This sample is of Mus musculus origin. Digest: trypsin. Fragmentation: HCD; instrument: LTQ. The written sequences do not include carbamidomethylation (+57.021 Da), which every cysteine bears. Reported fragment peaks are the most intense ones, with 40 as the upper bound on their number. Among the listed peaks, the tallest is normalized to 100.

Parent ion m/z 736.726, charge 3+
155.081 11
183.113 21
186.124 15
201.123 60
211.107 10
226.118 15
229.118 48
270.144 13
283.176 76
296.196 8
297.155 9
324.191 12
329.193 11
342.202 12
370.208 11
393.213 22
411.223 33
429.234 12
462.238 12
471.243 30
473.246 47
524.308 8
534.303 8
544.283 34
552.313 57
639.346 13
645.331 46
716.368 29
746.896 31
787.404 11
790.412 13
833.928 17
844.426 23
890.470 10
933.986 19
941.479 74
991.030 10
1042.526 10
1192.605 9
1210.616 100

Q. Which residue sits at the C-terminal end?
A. Arginine [R].

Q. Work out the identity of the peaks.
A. 155.081 is internal PG, 186.124 is internal GK, 201.123 is a_2, 211.107 is b_2-H2O, 226.118 is internal PGA, 229.118 is b_2, 270.144 is internal PAT, 283.176 is internal PGK, 297.155 is internal PGAA, 324.191 is b_3-H2O, 329.193 is y_3, 342.202 is b_3, 370.208 is internal SPGK, 411.223 is b_4-H2O, 429.234 is b_4, 462.238 is y_11-H2O++, 471.243 is y_11++, 473.246 is y_5, 524.308 is b_5-H2O, 544.283 is y_6, 552.313 is internal PGKPAT, 645.331 is y_7, 716.368 is y_8, 746.896 is b_16++, 787.404 is y_9, 790.412 is y_18++, 833.928 is y_19++, 844.426 is y_10, 890.470 is y_20++, 933.986 is y_21++, 941.479 is y_11, 1042.526 is y_12, 1192.605 is y_14-H2O, 1210.616 is y_14

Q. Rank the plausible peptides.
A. {"EVLSLSSPGKPATPGAATAGSPGR": "99%"}

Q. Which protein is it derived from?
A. Adhesion G protein-coupled receptor B2 (Adgrb2, Q8CGM1), residues 755 to 778.